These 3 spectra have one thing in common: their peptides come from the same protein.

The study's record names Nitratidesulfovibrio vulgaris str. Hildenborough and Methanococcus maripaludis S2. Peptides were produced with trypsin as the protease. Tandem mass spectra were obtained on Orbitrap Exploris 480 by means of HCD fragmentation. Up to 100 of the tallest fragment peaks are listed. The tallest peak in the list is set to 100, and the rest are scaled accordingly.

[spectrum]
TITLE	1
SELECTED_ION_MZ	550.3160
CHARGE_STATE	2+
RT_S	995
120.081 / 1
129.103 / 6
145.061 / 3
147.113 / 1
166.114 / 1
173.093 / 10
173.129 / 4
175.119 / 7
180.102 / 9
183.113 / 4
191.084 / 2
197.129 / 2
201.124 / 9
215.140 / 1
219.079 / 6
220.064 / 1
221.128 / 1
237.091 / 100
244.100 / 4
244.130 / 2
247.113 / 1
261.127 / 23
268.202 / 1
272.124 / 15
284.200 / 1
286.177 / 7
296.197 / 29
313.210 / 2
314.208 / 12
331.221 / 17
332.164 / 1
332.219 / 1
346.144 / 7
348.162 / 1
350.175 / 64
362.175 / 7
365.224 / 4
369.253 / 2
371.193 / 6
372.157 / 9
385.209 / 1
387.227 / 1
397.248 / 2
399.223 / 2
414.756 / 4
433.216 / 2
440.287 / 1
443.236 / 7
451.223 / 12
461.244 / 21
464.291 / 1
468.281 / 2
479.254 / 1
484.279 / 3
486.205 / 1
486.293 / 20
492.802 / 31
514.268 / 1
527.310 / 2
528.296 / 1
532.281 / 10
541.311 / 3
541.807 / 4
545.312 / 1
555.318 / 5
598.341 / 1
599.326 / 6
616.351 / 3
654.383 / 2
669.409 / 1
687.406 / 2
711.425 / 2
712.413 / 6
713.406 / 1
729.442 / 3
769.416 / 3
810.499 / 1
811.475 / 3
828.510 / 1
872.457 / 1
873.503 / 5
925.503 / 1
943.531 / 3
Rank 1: DGVVLAVDRR (prob. 0.99)
Marked peaks:
y(1): 175.119
y(2): 331.221
y(4): 545.312
y(5): 616.351
y(6): 729.442
y(6)^2: 365.224
y(7): 828.510
y(7)^2: 414.756
y(8)^2: 464.291
y(9)^2: 492.802
b(3): 272.124
b(4): 371.193
b(5): 484.279
b(6): 555.318
b(7): 654.383
b(8): 769.416
b(9): 925.503
y(2)-H2O: 313.210
y(4)-H2O: 527.310
y(4)-NH3: 528.296
y(5)-H2O: 598.341
y(5)-NH3: 599.326
y(6)-H2O: 711.425
y(6)-NH3: 712.413
y(7)-H2O: 810.499
y(7)-NH3: 811.475
a(2): 145.061
a(3): 244.130
precursor-H2O^2: 541.311
precursor-NH3^2: 541.807
int VLA: 284.200
int GVVL: 369.253
int LAVD: 399.223

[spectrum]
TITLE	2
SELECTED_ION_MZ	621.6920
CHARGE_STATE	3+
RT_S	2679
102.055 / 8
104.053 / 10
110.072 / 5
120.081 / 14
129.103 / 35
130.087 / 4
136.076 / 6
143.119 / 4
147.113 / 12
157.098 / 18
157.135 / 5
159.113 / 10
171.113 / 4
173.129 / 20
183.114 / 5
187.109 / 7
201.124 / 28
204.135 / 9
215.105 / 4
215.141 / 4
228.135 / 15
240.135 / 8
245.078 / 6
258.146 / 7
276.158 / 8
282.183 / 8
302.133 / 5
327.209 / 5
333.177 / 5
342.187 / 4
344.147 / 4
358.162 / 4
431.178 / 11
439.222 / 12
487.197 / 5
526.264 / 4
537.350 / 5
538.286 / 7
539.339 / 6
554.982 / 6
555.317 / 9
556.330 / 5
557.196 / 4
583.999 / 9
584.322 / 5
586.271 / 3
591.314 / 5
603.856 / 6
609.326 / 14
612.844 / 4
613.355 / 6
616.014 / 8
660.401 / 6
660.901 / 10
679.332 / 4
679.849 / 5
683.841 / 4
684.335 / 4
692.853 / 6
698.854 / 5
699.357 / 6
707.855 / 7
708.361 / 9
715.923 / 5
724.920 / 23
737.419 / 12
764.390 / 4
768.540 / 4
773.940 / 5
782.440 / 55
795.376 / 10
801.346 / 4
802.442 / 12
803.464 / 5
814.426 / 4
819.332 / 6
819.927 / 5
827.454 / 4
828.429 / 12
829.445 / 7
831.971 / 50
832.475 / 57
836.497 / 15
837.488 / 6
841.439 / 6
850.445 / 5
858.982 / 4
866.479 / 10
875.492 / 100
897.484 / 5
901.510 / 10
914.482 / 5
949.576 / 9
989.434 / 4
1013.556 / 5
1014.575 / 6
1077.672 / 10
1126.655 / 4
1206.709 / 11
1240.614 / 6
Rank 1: ISVDEIEKIVKAVYEK (prob. 0.99)
Marked peaks:
y(1): 147.113
y(2): 276.158
y(3): 439.222
y(4): 538.286
y(5): 609.326
y(6): 737.419
y(7): 836.497
y(8): 949.576
y(9): 1077.672
y(9)^2: 539.339
y(10): 1206.709
y(10)^2: 603.856
y(11)^2: 660.401
y(12)^2: 724.920
y(13)^2: 782.440
y(14)^2: 831.971
y(14)^3: 554.982
y(15)^2: 875.492
y(15)^3: 583.999
b(2): 201.124
b(8): 914.482
b(10): 1126.655
b(15)^2: 858.982
y(1)-H2O: 129.103
y(1)-NH3: 130.087
y(2)-H2O: 258.146
y(5)-H2O: 591.314
y(12)-H2O^2: 715.923
y(15)-H2O^2: 866.479
b(2)-H2O: 183.114
b(3)-H2O: 282.183
b(10)-NH3^2: 555.317
b(15)-NH3^2: 850.445
a(2): 173.129
precursor-NH3^3: 616.014
int AV-CO: 143.119
int SV-CO: 159.113
int AV: 171.113
int SV: 187.109
int VD: 215.105
int DE: 245.078
int SVD: 302.133
int VDE: 344.147
int DEI: 358.162
int SVDE: 431.178
Imm-E: 102.055
Imm-Y: 136.076
y(14)^2 M+1: 832.475

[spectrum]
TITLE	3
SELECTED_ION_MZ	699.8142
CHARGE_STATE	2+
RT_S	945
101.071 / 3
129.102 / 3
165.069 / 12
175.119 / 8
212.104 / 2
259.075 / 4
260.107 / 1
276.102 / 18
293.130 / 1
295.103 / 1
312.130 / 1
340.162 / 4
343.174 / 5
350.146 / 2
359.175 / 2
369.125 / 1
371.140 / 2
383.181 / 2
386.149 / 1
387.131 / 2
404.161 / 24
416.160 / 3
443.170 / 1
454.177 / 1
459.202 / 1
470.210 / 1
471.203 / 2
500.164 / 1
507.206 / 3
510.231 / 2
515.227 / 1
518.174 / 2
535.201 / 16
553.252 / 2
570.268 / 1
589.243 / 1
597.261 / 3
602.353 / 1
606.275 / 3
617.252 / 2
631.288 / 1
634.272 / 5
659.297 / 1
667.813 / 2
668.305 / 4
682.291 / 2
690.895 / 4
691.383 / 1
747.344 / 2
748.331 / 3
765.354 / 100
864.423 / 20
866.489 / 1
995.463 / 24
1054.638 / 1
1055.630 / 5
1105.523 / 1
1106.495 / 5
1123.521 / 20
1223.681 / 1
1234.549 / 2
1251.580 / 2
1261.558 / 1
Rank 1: M(ox)QQMVPASGYDR (prob. 0.99)
Marked peaks:
y(1): 175.119
y(4): 510.231
y(5): 597.261
y(6): 668.305
y(7): 765.354
y(7)^2: 383.181
y(8): 864.423
y(9): 995.463
y(10): 1123.521
y(11): 1251.580
b(2): 276.102
b(3): 404.161
b(4): 535.201
b(5): 634.272
y(7)-H2O: 747.344
y(7)-NH3: 748.331
y(10)-NH3: 1106.495
y(11)-NH3: 1234.549
b(2)-CH4SO: 212.104
b(2)-NH3: 259.075
b(3)-CH4SO: 340.162
b(3)-H2O: 386.149
b(3)-NH3: 387.131
b(4)-CH4SO: 471.203
b(4)-NH3: 518.174
b(5)-CH4SO: 570.268
a(4): 507.206
a(5): 606.275
precursor-CH4SO^2: 667.813
int QM: 260.107
int QMV: 359.175
Imm-Q: 101.071

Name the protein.
Proteasome subunit alpha (psmA, Q6M0L9, Methanococcus maripaludis).

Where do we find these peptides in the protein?
MQQMVPASGYDR (1-12), DGVVLAVDRR (46-55), ISVDEIEKIVKAVYEK (226-241).

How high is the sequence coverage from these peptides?
Out of 259 residues, 38; that is 15%.